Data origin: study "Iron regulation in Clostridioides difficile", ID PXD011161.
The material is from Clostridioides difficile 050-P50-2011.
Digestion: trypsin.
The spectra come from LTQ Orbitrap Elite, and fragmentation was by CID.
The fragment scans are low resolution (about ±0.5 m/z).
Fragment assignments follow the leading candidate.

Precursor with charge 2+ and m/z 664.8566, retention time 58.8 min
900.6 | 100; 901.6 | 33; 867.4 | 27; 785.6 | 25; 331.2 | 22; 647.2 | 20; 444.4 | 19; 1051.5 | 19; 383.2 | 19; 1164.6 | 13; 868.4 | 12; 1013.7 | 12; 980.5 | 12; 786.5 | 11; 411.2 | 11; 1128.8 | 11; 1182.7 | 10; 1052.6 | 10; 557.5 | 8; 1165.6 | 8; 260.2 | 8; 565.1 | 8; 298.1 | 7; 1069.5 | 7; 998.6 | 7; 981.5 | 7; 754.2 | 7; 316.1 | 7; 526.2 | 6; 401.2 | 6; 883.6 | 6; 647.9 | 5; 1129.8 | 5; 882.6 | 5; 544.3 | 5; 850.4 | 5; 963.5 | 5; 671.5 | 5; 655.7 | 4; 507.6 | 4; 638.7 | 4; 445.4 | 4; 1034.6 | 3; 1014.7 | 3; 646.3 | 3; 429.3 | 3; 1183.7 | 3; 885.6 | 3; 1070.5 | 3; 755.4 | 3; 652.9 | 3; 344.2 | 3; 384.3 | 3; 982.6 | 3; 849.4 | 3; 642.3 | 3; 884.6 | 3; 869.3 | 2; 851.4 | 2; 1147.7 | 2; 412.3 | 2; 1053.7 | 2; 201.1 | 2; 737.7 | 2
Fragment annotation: 260.2 (y2), 331.2 (y3), 444.4 (y4), 557.5 (y5), 671.5 (y6), 785.6 (y7), 900.6 (y8), 1013.7 (y9), 1128.8 (y10), 565.1 (y10++), 201.1 (b2), 316.1 (b3), 429.3 (b4), 544.3 (b5), 885.6 (b8), 998.6 (b9), 1069.5 (b10), 1182.7 (b11), 882.6 (y8-H2O), 883.6 (y8-NH3), 298.1 (b3-H2O), 411.2 (b4-H2O), 526.2 (b5-H2O), 867.4 (b8-H2O), 980.5 (b9-H2O), 1051.5 (b10-H2O), 1164.6 (b11-H2O), 401.2 (a4), 445.4 (y4 13C), 786.5 (y7 13C), 884.6 (y8-NH3 13C), 901.6 (y8 13C), 1014.7 (y9 13C), 1070.5 (b10 13C), 1129.8 (y10 13C), 1183.7 (b11 13C)
Best hit: EADIDNNILALK
Confidence in the match: firm, 99%
Other contenders: none
Elemental formula: C57H97N15O21 | Theoretical neutral mass: 1327.6983 Da | Mass error: +0.2 ppm | Matched intensity: 75% | Bonds covered: 10 of 11 | Measured neutral mass: 1327.699 Da | Residues the ladder does not order: E1-A2